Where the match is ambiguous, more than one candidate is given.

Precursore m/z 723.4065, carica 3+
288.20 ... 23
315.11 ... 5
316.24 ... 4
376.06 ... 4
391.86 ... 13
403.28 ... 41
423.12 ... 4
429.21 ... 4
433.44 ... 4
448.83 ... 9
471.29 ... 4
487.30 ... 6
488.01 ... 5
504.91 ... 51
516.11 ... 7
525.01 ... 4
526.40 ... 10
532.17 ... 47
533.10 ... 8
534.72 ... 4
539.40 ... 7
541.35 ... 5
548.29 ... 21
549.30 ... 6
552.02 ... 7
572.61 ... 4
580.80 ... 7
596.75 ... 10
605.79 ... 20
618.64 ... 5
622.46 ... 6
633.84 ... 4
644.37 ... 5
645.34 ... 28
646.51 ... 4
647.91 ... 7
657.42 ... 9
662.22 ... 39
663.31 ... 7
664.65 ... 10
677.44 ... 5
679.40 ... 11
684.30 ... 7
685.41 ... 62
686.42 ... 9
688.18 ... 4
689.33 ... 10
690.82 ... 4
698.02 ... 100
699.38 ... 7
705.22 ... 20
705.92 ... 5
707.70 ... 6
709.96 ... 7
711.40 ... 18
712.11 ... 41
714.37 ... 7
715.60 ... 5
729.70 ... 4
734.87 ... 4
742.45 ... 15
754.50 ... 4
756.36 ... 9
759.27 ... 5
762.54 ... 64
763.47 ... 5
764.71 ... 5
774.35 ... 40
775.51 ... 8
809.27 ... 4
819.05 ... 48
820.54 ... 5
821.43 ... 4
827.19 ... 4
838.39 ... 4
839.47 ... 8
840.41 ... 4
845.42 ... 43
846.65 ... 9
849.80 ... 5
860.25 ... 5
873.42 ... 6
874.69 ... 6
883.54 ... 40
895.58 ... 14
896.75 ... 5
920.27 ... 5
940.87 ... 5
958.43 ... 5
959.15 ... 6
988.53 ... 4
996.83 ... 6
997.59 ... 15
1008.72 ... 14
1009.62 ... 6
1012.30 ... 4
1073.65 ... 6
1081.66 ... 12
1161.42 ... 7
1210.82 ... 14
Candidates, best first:
- [+229.1629]-LGGDIPLLSDLAELEDLR (99%)
PTMs: a TMT 6/10/11-plex tag on the N-terminus; Elemental formula: C93[13C]4H163N22[15N]O32; Monoisotopic mass: 2167.1939 Da; Mass error: +1.7 ppm; Bond coverage: 13 of 17; Neutral mass: 2167.198 Da
Annotated peaks:
| m/z | ion |
|---|---|
| 288.20 | y2 |
| 403.28 | y3 |
| 532.17 | y4 |
| 645.34 | y5 |
| 774.35 | y6 |
| 845.42 | y7 |
| 958.43 | y8 |
| 1073.65 | y9 |
| 580.80 | y10²⁺ |
| 742.45 | y13²⁺ |
| 685.41 | b5 |
| 391.86 | b6²⁺ |
| 895.58 | b7 |
| 1008.72 | b8 |
| 504.91 | b8²⁺ |
| 548.29 | b9²⁺ |
| 1210.82 | b10 |
| 605.79 | b10²⁺ |
| 662.22 | b11²⁺ |
| 698.02 | b12²⁺ |
| 762.54 | b13²⁺ |
| 819.05 | b14²⁺ |
| 883.54 | b15²⁺ |
| 997.59 | b17²⁺ |
| 756.36 | y6-H2O |
| 596.75 | b10-H2O²⁺ |
| 657.42 | a5 |
| 533.10 | y4 M+1 |
| 646.51 | y5 M+1 |
| 686.42 | b5 M+1 |
| 775.51 | y6 M+1 |
| 896.75 | b7 M+1 |
| 1009.62 | b8 M+1 |

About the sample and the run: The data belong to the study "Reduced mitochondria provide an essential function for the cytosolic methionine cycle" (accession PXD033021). Source species: Paratrimastix pyriformis. Sample conditions: material: cells; tmt channels: differential centrifugation subcellular fractions (LOPIT). Digest: trypsin. Instrument used: Orbitrap Fusion. Fragmentation used: CID. Fragment masses are of low resolution, good to about 0.5 m/z.